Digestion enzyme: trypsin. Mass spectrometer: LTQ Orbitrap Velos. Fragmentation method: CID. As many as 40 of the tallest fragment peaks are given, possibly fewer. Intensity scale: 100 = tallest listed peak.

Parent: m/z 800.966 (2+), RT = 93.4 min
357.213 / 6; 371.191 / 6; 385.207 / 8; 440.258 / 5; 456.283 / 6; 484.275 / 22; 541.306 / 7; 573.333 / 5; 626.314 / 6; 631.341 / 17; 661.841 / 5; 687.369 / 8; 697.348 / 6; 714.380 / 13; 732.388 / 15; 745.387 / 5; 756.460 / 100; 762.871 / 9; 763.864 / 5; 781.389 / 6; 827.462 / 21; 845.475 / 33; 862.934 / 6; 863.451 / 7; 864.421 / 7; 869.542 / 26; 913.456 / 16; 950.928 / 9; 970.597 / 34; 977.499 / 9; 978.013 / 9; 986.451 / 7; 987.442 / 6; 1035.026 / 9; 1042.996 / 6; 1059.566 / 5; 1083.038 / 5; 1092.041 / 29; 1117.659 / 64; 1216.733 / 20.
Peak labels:
* 756.460 = y8
* 869.542 = y9
* 970.597 = y10
* 1117.659 = y11
* 1216.733 = y12
* 385.207 = b4
* 484.275 = b5
* 631.341 = b6
* 732.388 = b7
* 845.475 = b8
* 456.283 = y5-NH3
* 714.380 = b7-H2O
* 827.462 = b8-H2O
* 357.213 = a4
* 371.191 = internal GDVV
Top candidate: IGDVVFTLPSVAALAK
Certainty: 90%
Modifications: none
Calculated mass: 1599.9236 Da
Backbone bonds with an ion: 5 of 15
Order taken from the database: I1-V4, P9-K16